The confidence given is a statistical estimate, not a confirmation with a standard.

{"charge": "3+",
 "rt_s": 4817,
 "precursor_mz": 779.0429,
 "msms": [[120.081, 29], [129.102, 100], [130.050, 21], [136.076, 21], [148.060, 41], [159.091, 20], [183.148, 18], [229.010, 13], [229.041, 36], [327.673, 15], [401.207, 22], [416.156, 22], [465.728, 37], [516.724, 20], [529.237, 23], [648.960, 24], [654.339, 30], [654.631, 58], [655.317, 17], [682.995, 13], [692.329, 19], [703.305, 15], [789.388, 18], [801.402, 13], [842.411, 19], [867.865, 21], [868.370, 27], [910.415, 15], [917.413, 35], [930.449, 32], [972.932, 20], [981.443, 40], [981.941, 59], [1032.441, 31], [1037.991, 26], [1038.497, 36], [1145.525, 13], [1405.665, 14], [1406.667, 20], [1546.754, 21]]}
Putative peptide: KVAMSHFEPNEYIHYDLLE
Confidence: highly likely, 90%
Molecular formula: C107H155N25O32S
Explained intensity: 50%
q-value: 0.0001
From protein: Aconitate hydratase, mitochondrial (ACO2, Q99798)
Location: 31-49
Fragment matches: 148.060: y1 | 1405.665: y11 | 654.339: b6 | 327.673: b6++ | 801.402: b7 | 401.207: b7++ | 930.449: b8 | 465.728: b8++ | 842.411: b14++ | 981.443: b16++ | 1037.991: b17++ | 130.050: y1-H2O | 972.932: b16-NH3++ | 416.156: int HYD | 529.237: int IHYD | 120.081: Imm-F | 136.076: Imm-Y | 981.941: b16++ iso1 | 1038.497: b17++ iso1 | 1406.667: y11 iso1

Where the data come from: The sample was sourced from Homo sapiens. 1% sarkosyl extraction of frontal cortex, 100,000g pellet, trypsin or Lys-N digestion, stable isotope labelled standards, label-free LC-MS/MS on Orbitrap. Sample details: material: frontal cortex; clinical group: Alzheimer's disease. Proteolysis was carried out with Lys-N. These are HCD spectra acquired on Orbitrap Eclipse.